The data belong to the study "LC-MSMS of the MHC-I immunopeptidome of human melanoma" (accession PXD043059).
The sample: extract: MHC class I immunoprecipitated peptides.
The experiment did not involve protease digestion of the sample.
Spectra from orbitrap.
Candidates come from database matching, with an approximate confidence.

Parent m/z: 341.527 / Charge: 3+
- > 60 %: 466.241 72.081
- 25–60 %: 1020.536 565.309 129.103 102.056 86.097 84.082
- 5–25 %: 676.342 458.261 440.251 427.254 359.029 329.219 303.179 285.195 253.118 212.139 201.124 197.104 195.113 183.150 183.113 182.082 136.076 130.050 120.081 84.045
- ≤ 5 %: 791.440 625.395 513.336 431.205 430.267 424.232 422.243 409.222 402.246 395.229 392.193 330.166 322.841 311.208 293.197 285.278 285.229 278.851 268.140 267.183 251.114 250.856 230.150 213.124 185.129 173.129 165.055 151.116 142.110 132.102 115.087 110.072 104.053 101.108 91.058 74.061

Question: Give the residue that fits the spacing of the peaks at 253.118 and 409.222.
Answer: The residue matching the gap of 156.104 is arginine (R), residue mass 156.101.

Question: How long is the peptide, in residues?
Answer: 9 residues.

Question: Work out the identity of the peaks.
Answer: y1 (182.08); y2 (253.12); y3 (409.22); y4 (466.24); y5 (565.31); b2 (230.15); b3 (329.22); b4 (458.26); y3-NH3 (392.19); y6-H2O (676.34); b2-H2O (212.14); b2-NH3 (213.12); b3-H2O (311.21); b4-H2O (440.25); a1 (101.11); a4 (430.27); internal TV-CO (173.13); internal TV-H2O (183.11); internal TV (201.12); internal TVE (330.17); imm. V (72.08); imm. T (74.06); imm. E-H2O (84.05); imm. K-NH3 (84.08); imm. E (102.06); imm. Y (136.08)

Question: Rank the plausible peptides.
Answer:
1) KTVEVGRAY - 0.99

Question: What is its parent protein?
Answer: Eukaryotic peptide chain release factor GTP-binding subunit ERF3B (GSPT2, Q8IYD1), residues 267 to 275 (shared; other genes: 1).